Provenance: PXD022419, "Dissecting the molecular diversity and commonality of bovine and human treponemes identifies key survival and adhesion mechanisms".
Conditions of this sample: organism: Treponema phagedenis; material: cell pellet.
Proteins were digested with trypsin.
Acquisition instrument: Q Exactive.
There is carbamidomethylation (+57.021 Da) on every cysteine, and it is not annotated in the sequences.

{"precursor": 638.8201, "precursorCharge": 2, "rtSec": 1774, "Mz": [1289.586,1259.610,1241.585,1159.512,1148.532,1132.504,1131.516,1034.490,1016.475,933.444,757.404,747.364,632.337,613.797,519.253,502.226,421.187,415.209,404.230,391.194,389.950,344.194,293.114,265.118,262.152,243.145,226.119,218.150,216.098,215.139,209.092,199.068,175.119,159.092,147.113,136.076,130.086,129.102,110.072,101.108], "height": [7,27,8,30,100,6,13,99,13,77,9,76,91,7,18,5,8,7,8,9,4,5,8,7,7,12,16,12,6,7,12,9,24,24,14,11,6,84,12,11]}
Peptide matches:
1) KNTWDIQSER: almost certain
Formula: C54H85N17O19
Matched intensity: 66%
Bonds covered: 8 of 9
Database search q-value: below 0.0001
Source protein: D-alanine--D-alanine ligase (ddl, A0A0B7GXS3)
Residues: 159-168
Measured neutral mass: 1275.626 Da
Order taken from the database: S8-E9
Peaks accounted for:
a1: 101.108
Imm-W: 159.092
y1: 175.119
internal NT: 216.098
b2-NH3: 226.119
b2: 243.145
b3: 344.194
y3: 391.194
y4-NH3: 502.226
y4: 519.253
y5: 632.337
y6: 747.364
y7: 933.444
y8-H2O: 1016.475
y8: 1034.490
y9-NH3: 1131.516
y9: 1148.532